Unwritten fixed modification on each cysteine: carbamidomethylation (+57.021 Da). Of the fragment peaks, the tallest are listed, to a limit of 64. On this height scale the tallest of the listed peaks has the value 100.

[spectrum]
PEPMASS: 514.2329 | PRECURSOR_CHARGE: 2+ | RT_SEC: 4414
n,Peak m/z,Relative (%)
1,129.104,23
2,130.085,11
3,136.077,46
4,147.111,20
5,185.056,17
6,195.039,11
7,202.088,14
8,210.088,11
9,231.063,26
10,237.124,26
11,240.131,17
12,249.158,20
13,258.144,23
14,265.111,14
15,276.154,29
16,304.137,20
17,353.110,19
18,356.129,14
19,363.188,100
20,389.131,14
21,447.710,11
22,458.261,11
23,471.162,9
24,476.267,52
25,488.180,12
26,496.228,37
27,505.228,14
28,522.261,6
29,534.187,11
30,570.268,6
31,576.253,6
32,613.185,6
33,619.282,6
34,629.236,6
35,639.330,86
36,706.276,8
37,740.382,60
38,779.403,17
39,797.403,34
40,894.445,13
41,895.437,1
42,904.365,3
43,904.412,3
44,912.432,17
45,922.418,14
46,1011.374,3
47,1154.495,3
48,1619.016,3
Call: DN(+0.98)GTYLSEK 99%
Mods: deamidation on N2
Monoisotopic mass: 1026.4506 Da
Bonds covered: 8 of 8
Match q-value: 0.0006
Neutral mass: 1026.451 Da
Order not fixed by the main ion series: none
Fragment annotation: y(3) = 363.188 | y(5) = 639.330 | y(6) = 740.382 | y(4) = 476.267 | imm. Y = 136.077 | y(7) = 797.403 | y(2) = 276.154 | b(2) = 231.063 | y(1)-H2O = 129.104 | y(2)-H2O = 258.144 | y(1) = 147.111 | y(7)-H2O = 779.403 | y(8) = 912.432 | b(4) = 389.131 | parent-H2O^2+ = 505.228 | y(1)-NH3 = 130.085 | y(8)-H2O^2+ = 447.710 | y(4)-H2O = 458.261 | b(5)-H2O = 534.187

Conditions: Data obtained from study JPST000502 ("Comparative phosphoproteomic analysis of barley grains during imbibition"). Sample conditions: organism: Hordeum vulgare; strain: Golden Promise; material: embryo; extract: phosphopeptide enrichment (HAMMOC, titania). Digestion protease: trypsin. Instrument: TripleTOF 5600.